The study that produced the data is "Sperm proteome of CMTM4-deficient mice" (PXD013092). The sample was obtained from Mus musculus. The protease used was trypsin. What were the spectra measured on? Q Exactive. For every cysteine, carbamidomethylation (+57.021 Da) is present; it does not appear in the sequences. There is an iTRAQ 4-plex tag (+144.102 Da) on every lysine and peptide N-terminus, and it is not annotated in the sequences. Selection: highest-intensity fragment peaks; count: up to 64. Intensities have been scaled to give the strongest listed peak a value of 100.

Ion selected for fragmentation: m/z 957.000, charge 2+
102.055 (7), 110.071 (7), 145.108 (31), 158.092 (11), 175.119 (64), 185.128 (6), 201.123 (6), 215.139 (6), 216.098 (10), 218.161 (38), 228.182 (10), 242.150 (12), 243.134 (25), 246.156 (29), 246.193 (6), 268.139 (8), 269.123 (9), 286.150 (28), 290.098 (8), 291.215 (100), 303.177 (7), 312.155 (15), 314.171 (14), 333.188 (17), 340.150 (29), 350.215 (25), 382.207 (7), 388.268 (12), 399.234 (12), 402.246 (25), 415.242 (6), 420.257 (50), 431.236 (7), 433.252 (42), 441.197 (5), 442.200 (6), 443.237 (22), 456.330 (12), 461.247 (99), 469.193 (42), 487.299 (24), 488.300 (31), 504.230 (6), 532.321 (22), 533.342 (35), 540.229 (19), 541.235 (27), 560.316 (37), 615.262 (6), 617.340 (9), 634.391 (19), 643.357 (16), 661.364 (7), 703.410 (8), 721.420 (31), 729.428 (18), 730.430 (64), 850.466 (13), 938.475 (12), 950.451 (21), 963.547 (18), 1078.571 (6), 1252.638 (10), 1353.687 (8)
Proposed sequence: TSQVTSSDLESTLEK - near certain, 99%
Modifications: only the fixed ones | Chemical formula: C74[13C]6H137N19[15N]2O32 | Monoisotopic mass: 1911.9881 Da | Share of listed intensity explained: 57% | Protein's organism: Mus musculus | Order not shown by the fragments: none
Fragment assignments:
102.055 7 imm(E)
110.071 7 ?
145.108 31 intact tag
158.092 11 ?
175.119 64 ?
185.128 6 ?
201.123 6 internal-VT
215.139 6 internal-TL
216.098 10 internal-SQ
218.161 38 a1
228.182 10 ?
242.150 12 ?
243.134 25 internal-LE
246.156 29 b1
246.193 6 ?
268.139 8 ?
269.123 9 ?
286.150 28 ?
290.098 8 internal-SSD
291.215 100 y1
303.177 7 ?
312.155 15 ?
314.171 14 ?
333.188 17 b2
340.150 29 ?
350.215 25 ?
382.207 7 ?
388.268 12 ?
399.234 12 ?
402.246 25 y2-18
415.242 6 ?
420.257 50 y2
431.236 7 ?
433.252 42 a3
441.197 5 ?
442.200 6 ?
443.237 22 b3-18
456.330 12 ?
461.247 99 b3
469.193 42 ?
487.299 24 ?
488.300 31 ?
504.230 6 ?
532.321 22 a4
533.342 35 y3
540.229 19 ?
541.235 27 ?
560.316 37 b4
615.262 6 ?
617.340 9 ?
634.391 19 y4
643.357 16 b5-18
661.364 7 b5
703.410 8 y5-18
721.420 31 y5
729.428 18 ?
730.430 64 ?
850.466 13 y6
938.475 12 ?
950.451 21 b8
963.547 18 y7
1078.571 6 y8
1252.638 10 y10
1353.687 8 y11